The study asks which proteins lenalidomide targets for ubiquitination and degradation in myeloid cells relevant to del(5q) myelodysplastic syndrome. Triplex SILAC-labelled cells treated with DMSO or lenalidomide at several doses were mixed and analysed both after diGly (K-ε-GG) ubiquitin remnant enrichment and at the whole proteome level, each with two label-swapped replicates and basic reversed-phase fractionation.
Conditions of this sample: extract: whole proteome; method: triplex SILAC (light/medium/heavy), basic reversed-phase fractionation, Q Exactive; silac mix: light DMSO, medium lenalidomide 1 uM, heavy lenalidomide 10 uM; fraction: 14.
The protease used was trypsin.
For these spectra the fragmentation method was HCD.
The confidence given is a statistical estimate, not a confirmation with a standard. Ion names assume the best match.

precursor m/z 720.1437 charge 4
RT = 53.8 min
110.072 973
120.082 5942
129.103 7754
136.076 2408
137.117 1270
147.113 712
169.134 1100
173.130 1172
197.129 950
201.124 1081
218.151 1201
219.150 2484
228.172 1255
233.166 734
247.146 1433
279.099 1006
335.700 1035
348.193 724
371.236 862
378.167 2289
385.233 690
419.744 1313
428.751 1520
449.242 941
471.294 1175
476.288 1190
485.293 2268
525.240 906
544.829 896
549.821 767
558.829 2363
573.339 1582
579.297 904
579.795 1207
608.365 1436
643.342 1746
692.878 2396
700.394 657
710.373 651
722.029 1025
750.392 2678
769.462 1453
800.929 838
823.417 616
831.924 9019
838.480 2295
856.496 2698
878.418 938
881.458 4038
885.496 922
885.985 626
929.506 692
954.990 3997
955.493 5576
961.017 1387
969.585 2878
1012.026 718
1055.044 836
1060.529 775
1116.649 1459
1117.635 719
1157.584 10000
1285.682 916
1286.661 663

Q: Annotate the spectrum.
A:
120.08  imm. F
129.10  b2^2+
136.08  imm. Y
147.11  y1
169.13  int. PV-28
197.13  int. PV
201.12  y2-17
218.15  y2
219.15  int. FV-28
228.17  int. VK
247.15  int. FV
279.10  int. YD
335.70  b7^2+
348.19  int. SIF
378.17  int. VYD
385.23  b8^2+
419.74  b9-18^2+
428.75  b9^2+
476.29  b10-18^2+
485.29  b10^2+
525.24  int. FVYD
549.82  b11-18^2+
558.83  b11^2+
573.34  b6
579.30  y11^2+
579.80  y11^2+ 13C
608.37  b12^2+
643.34  y12^2+
692.88  y13^2+
750.39  y14^2+
769.46  b8
823.42  y15-17^2+
831.92  y15^2+
838.48  b9-18
856.50  b9
881.46  y16^2+
929.51  b18-17^2+
954.99  y17^2+
955.49  y17^2+ 13C
969.59  b10
1055.04  y19^2+
1060.53  y10
1116.65  b11
1157.58  y11
1285.68  y12

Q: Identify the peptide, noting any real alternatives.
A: KKATGSPVSIFVYDVKPGAEEQTQVAK
Estimated probability: 99%

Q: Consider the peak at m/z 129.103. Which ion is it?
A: m/z 129.103 is labelled b2^2+, which refers to the first 2 residues (KK), charge 2+.